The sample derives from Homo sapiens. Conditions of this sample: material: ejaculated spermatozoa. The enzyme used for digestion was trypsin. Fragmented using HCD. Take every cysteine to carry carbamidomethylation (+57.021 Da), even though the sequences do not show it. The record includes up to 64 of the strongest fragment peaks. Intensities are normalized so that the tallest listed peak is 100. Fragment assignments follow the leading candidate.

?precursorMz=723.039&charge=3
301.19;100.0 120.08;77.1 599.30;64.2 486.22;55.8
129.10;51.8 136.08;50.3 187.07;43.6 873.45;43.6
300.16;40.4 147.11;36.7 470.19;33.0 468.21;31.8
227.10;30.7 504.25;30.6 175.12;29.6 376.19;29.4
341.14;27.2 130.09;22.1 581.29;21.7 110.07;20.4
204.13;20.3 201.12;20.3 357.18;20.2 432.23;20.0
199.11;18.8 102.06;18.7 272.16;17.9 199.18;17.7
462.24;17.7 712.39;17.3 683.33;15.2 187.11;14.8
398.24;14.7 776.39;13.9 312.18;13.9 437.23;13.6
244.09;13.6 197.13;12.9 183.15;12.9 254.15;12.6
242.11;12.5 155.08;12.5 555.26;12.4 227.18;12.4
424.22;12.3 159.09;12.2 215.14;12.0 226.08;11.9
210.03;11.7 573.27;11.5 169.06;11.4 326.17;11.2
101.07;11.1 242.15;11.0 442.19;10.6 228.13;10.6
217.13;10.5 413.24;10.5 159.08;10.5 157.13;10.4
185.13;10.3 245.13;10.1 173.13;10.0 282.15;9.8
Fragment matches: y1 +K 147.11 | y2 +G 204.13 | y3 +P 301.19 | y4 +M 432.23 | y8 776.39 | y9 +P 873.45 | y9(2+) 437.23 | b2 +[Acetyl]-SG 187.07 | b3 +L 300.16 | b4 +G 357.18 | b5 +E 486.22 | b6 +L 599.30 | b7 +I 712.39 | y1-H2O 129.10 | y1-NH3 130.09 | y2-NH3 187.11 | b2-H2O 169.06 | b3-H2O 282.15 | b5-H2O 468.21 | b6-H2O 581.29 | a1 102.06 | a2 159.08 | a3 272.16 | internal PG 155.08 | internal SI-CO 173.13 | internal PE-CO 199.11 | internal LI-CO 199.18 | internal SI 201.12 | internal EN-H2O 226.08 | internal PE 227.10 | internal LI 227.18 | internal GLG 228.13 | internal PGS 242.11 | internal EN 244.09 | internal PEN 341.14 | internal LGEL 413.24 | internal PENE 470.19 | internal PGSSIM 573.27
ID: [Acetyl]-SGLGELILPENEPGSSIMPGK
Confidence: 99%
Calculated mass: 2166.0878 Da
Organism: Homo sapiens
Observed mass: 2166.095 Da